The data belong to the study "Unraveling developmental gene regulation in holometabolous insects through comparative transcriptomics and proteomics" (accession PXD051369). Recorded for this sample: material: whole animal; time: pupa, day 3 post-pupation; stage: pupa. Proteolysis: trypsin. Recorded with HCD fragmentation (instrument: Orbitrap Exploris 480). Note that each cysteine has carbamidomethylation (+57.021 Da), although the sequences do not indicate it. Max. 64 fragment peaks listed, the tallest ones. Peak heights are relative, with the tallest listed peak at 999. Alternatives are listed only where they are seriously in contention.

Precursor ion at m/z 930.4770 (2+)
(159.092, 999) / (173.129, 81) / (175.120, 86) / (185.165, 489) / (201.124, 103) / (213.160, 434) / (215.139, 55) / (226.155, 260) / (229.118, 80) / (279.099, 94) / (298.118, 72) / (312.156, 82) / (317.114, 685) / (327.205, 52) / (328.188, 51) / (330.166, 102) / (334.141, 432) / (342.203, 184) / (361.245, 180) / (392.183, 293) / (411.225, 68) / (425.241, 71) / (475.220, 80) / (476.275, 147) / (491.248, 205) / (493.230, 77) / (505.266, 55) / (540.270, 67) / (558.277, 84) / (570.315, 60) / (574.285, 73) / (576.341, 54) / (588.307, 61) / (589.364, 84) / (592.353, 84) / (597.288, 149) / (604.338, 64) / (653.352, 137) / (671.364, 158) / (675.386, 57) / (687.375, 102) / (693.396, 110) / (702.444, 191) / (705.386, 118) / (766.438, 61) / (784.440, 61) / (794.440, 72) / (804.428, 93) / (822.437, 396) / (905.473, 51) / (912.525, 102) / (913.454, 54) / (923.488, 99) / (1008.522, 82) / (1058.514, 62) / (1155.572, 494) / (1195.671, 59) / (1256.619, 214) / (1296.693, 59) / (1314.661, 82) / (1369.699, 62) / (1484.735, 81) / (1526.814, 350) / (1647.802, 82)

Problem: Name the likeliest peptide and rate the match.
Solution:
* VLYDLTPKPPATTEWE (99%)

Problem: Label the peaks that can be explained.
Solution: Imm-W 159.092, a2 185.165, int DL-CO 201.124, b2 213.160, int LT 215.139, int PK 226.155, int DL 229.118, int YD 279.099, int DLT-H2O 312.156, int TPK 327.205, int DLT 330.166, y2 334.141, int LYD 392.183, b4 491.248, int YDLT 493.230, int LYDL 505.266, a5 576.341, int PPATTE 597.288, b5 604.338, b6-H2O 687.375, b6 705.386, b8-H2O 912.525, y9 1058.514, y10 1155.572, b11 1195.671, y11 1256.619, y12 1369.699, y13 1484.735, b14 1526.814, y14 1647.802

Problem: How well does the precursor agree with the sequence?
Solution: Using the theoretical m/z of 930.4749, one obtains an error of +2.2 ppm.

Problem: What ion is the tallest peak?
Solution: That peak, m/z 159.092, is Imm-W: the immonium ion of tryptophan.